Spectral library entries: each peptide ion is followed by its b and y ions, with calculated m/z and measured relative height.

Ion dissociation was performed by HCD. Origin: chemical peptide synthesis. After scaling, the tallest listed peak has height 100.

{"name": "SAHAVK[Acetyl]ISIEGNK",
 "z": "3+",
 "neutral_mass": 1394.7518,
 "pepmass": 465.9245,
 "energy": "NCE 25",
 "MZ": [147.113,261.156,280.656,296.135,318.177,318.677,324.172,367.172,375.219,380.714,418.735,447.220,465.766,466.241,560.304,619.349,636.346,647.336,749.430,760.420,836.462],
 "h": [3,2,5,3,19,70,9,11,10,4,25,50,11,31,40,2,65,100,17,26,7],
 "annotation": ["y1","y2","y5++","b3","y3","b6++","y6++","b4","b7++","y7++","b8++","y4","y8++","b5","y5","y11++","b6","y6","b7","y7","b8"]}

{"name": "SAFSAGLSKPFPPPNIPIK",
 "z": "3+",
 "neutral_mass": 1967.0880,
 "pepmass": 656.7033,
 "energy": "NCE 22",
 "MZ": [147.113,159.076,306.145,357.250,389.745,393.177,425.227,438.271,464.214,473.753,521.235,547.287,560.332,595.814,624.379,634.320,667.895,681.429,721.352,724.437,749.888,752.948,778.482,788.466,806.430,831.983,849.446,875.535,905.517,1022.603,1093.568,1119.656],
 "h": [3,12,14,4,3,8,3,46,7,2,2,4,7,5,5,6,22,6,4,11,2,100,19,58,2,93,5,21,43,2,14,12],
 "annotation": ["y1","b2","b3","y3","y7++","b4","b9++","y8++","b5","b10++","b6","b11++","y10++","b12++","y11++","b7","y12++","y6","b8","y13++","b15++","y14++","y7","y15++","b16++","y16++","b9","y8","y17++","y9","b11","y10"]}

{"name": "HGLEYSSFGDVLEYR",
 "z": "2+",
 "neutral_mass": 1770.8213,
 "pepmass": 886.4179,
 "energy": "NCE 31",
 "MZ": [175.119,195.088,308.172,338.182,437.214,467.225,580.309,600.278,679.377,687.310,774.342,794.404,851.426,921.410,978.432,998.494,1085.526,1093.458,1172.558,1192.527,1305.611,1335.622,1434.654,1464.664,1577.748,1597.717,1634.770],
 "h": [16,100,36,46,46,6,9,22,48,11,3,4,21,3,2,18,29,14,52,6,3,45,7,33,27,1,43],
 "annotation": ["y1","b2","b3","y2","b4","y3","y4","b5","y5","b6","b7","y6","y7","b8","b9","y8","y9","b10","y10","b11","b12","y11","b13","y12","y13","b14","y14"]}

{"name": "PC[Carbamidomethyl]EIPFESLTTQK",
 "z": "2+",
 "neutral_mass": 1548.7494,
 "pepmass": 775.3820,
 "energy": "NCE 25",
 "MZ": [147.113,258.091,376.219,387.133,477.267,500.217,677.383,726.856,806.425,873.381,953.494,1050.547,1163.631,1292.673,1452.704],
 "h": [2,17,3,41,4,50,3,1,2,1,1,100,10,16,4],
 "annotation": ["y1","b2","y3","b3","y4","b4","y6","y12++","y7","b7","y8","y9","y10","y11","y12"]}

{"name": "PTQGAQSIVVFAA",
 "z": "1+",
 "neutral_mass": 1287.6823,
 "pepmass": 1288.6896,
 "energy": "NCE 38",
 "MZ": [199.108,327.166,384.188,455.225,583.283,670.315,783.400,882.468],
 "h": [36,100,66,71,60,55,9,10],
 "annotation": ["b2","b3","b4","b5","b6","b7","b8","b9"]}

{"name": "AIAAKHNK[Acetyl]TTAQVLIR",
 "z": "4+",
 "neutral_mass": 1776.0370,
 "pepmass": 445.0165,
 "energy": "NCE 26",
 "MZ": [175.119,185.128,201.147,250.681,256.166,288.203,327.203,401.287,489.280,500.355,531.646,539.804,575.322,628.414,639.352,688.886,699.451,977.553],
 "h": [16,18,9,4,6,44,1,100,5,62,5,16,33,13,37,8,2,1],
 "annotation": ["y1","b2","y3++","y4++","b3","y2","b4","y3","b9++","y4","y14+++","b10++","b11++","y5","b12++","b13++","y6","b9"]}

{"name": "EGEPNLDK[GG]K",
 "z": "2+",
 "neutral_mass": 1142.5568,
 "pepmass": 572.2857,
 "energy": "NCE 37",
 "MZ": [147.113,187.071,316.114,389.251,414.732,504.278,617.362,731.405,828.457,1014.521],
 "h": [15,40,7,89,54,49,52,57,100,3],
 "annotation": ["y1","b2","b3","y2","y6++","y3","y4","y5","y6","y8"]}